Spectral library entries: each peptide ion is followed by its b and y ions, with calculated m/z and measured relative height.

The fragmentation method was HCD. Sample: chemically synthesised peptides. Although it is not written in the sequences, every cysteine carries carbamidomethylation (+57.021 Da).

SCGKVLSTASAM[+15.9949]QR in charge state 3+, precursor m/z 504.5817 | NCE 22
175.1190 2 y1
248.0699 19 b2
261.1287 5 y4^2
303.1775 7 y2
304.6447 26 y5^2
323.1731 5 b6^2
340.1632 19 y6^2
366.6891 5 b7^2
390.6871 12 y7^2
417.2129 13 b8^2
433.1864 2 b4
434.2031 5 y8^2
450.2129 23 y3
452.7315 20 b9^2
496.2475 12 b10^2
521.2501 34 y4
531.7661 2 b11^2
532.2548 6 b5
605.2838 2 b12^2
608.2820 100 y5
632.8375 44 y12^2
645.3389 13 b6
669.3130 1 b13^2
679.3192 31 y6
712.8528 3 y13^2
732.3709 11 b7
780.3669 8 y7
833.4186 12 b8
867.3989 5 y8
904.4557 7 b9
991.4877 1 b10

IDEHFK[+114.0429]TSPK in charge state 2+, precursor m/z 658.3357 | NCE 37
147.1128 29 y1
229.1183 22 b2
244.1656 100 y2
331.1976 32 y3
432.2453 21 y4
479.7589 50 y7^2
495.2198 35 b4
544.2802 11 y8^2
601.7936 22 y9^2
642.2882 23 b5
674.3832 68 y5
821.4516 60 y6
884.4261 9 b6
958.5105 16 y7
1202.5801 9 y9

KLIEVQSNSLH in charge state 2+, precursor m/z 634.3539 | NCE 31
156.0768 100 y1
242.1863 15 b2
269.1608 6 y2
355.2704 12 b3
356.1928 4 y3
470.2358 4 y4
484.3130 6 b4
557.2678 12 y5
583.3813 8 b5
685.3264 15 y6
711.4399 6 b6
784.3948 19 y7
912.5149 2 b8
913.4374 29 y8
999.5469 6 b9
1026.5215 46 y9
1112.6310 23 b10
1139.6055 17 y10

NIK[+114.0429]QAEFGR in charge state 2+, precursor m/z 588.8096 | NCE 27
175.1190 4 y1
228.1343 22 b2
232.1404 12 y2
379.2088 24 y3
470.2722 37 b3
475.2462 91 y7^2
508.2514 21 y4
531.7881 58 y8^2
579.2885 43 y5
598.3307 8 b4
669.3679 6 b5
707.3471 80 y6
798.4105 5 b6
945.4789 5 b7
949.4850 100 y7
1062.5691 2 y8

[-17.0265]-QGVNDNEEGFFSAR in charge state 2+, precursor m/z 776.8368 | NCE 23
175.1190 17 y1
246.1561 27 y2
268.1292 8 b3
333.1881 85 y3
382.1721 25 b4
480.2565 94 y4
497.1991 37 b5
611.2420 13 b6
627.3250 19 y5
643.2758 14 y11^2
684.3464 100 y6
692.8101 4 y12^2
740.2845 59 b7
813.3890 76 y7
869.3271 10 b8
926.3486 9 b9
942.4316 42 y8
1056.4745 36 y9
1073.4170 11 b10
1171.5015 27 y10

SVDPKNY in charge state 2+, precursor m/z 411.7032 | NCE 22
182.0812 6 y1
187.1077 61 b2
296.1241 4 y2
302.1347 21 b3
318.6530 5 y5^2
368.1872 3 y6^2
424.2191 11 y3
521.2719 90 y4
636.2988 100 y5
641.3253 7 b6

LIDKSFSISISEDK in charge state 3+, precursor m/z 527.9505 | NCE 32
147.1128 9 y1
227.1754 10 b2
262.1397 24 y2
342.2024 4 b3
391.1823 6 y3
478.2144 61 y4
557.3293 2 b5
591.2985 27 y5
620.8246 5 y11^2
678.3304 100 y6
704.3978 2 b6
734.8801 8 y13^2
791.4146 34 y7
878.4465 11 y8
904.5139 2 b8
991.5459 2 b9
1025.5150 8 y9
1112.5470 13 y10

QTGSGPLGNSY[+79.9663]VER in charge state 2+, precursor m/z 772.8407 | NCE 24
175.1190 5 y1
230.1135 11 b2
304.1616 9 y2
374.1670 9 b4
403.2299 4 y3
431.1885 4 b5
557.7501 31 y9^2
586.2608 41 y10^2
629.7768 13 y11^2
641.3253 3 b7
646.2596 5 y4
658.2875 39 y12^2
708.8114 16 y13^2
733.2916 26 y5
847.3346 15 y6
904.3560 100 y7
1017.4401 5 y8
1114.4929 28 y9
1171.5143 20 y10
1258.5464 6 y11
1315.5679 20 y12

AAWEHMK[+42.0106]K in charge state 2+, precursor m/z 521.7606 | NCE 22
143.0815 9 b2
147.1128 16 y1
317.2183 8 y2
329.1608 9 b3
448.2588 13 y3
450.7234 100 y6^2
458.2034 8 b4
486.2420 30 y7^2
585.3177 26 y4
595.2623 6 b5
714.3604 28 y5
726.3028 6 b6
896.4083 22 b7
900.4396 25 y6

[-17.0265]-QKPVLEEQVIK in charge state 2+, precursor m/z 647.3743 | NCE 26
147.1128 23 y1
240.1343 59 b2
260.1969 21 y2
337.1870 7 b3
359.2653 6 y3
436.2554 26 b4
487.3239 7 y4
527.8108 100 y9^2
549.3395 17 b5
616.3665 20 y5
678.3821 9 b6
745.4091 32 y6
807.4247 4 b7
858.4931 40 y7
935.4833 7 b8
957.5615 9 y8
1034.5516 23 b9
1054.6143 62 y9
1147.6357 11 b10

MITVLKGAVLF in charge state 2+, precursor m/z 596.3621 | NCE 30
166.0863 68 y1
245.1318 67 b2
279.1703 34 y2
346.1795 21 b3
445.2479 17 b4
558.3320 18 b5
634.3923 23 y6
747.4763 38 y7
814.4855 30 b8
846.5447 22 y8
913.5540 52 b9
947.5924 100 y9
1026.6379 13 b10